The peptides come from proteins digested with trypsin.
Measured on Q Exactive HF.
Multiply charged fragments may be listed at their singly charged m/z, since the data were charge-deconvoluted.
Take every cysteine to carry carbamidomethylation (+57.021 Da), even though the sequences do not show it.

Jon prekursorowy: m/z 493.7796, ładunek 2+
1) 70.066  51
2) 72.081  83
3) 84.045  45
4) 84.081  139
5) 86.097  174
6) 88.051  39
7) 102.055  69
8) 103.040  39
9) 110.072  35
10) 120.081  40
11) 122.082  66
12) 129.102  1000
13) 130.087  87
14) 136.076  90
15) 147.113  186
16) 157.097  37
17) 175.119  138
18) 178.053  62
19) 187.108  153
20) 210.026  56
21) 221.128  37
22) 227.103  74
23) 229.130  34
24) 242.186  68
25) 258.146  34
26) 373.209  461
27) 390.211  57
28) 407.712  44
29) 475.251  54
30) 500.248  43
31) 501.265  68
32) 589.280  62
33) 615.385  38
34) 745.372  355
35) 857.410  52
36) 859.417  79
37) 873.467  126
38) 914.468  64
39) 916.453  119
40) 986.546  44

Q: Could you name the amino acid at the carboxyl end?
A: Lysine, i.e. K.

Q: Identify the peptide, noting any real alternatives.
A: {"LKGVTDPEK": "very strong, 99%"}

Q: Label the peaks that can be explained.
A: 70.066 -> imm. P | 72.081 -> imm. V | 84.045 -> imm. E-H2O | 84.081 -> imm. K-NH3 | 86.097 -> imm. L/I | 102.055 -> imm. E | 129.102 -> y1-H2O | 130.087 -> y1-NH3 | 147.113 -> y1 | 242.186 -> b2 | 258.146 -> y2-H2O | 373.209 -> y3 | 589.280 -> y5 | 745.372 -> y7 | 873.467 -> y8 | 986.546 -> precursor

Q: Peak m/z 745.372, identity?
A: What appears at m/z 745.372 is y7, namely the last 7 residues (GVTDPEK), charge 1+.